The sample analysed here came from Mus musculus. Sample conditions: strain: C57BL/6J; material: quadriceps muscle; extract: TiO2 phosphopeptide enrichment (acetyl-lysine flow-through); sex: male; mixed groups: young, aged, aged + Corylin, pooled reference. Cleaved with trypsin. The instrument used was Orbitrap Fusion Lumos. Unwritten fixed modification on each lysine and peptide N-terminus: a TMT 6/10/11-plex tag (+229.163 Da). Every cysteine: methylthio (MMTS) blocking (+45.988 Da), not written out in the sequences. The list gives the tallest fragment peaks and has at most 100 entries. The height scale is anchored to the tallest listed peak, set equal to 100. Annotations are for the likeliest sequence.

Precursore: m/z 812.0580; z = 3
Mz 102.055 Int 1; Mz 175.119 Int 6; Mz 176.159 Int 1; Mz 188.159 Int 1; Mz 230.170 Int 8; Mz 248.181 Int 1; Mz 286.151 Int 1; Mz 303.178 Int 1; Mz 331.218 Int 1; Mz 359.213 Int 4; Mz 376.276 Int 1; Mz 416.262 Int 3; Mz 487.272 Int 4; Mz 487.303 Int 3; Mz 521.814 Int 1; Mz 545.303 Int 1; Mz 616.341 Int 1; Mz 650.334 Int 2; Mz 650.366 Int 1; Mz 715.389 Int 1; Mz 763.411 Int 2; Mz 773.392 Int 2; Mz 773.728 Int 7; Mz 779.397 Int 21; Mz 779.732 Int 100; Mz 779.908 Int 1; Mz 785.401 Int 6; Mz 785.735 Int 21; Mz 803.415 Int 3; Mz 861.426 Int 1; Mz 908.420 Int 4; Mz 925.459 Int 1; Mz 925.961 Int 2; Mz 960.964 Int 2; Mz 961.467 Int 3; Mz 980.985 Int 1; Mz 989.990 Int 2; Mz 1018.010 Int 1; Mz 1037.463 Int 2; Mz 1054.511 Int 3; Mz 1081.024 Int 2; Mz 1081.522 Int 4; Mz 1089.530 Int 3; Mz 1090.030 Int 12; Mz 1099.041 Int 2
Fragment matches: imm E (102.055), y1 (175.119), tag ion (230.170), y2-NH3 (286.151), y2 (303.178), a1 (331.218), b1 (359.213), y3 (416.262), b2 (487.272), y6^2 (487.303), y7-H3PO4^2 (521.814), y4 (545.303), y5 (616.341), b3 (650.334), y9-H3PO4^2 (650.366), p-H3PO4^3 (779.397), b5 (908.420), y13-H3PO4^2 (925.459), y13-H3PO4^2 iso1 (925.961), b12-H3PO4^2 (960.964), b12-H3PO4^2 iso1 (961.467), b6 (1037.463)
Peptide: EQYEEEQES(+79.97)KAELQR
Probability: 0.99
Calculated mass: 2433.1467 Da
Mass error: +2.3 ppm
Share of listed intensity explained: 30%
Protein match: Myosin-2 (Myh2, G3UW82)
Organism: Mus musculus
Residues whose order the peaks leave open: Q7-S9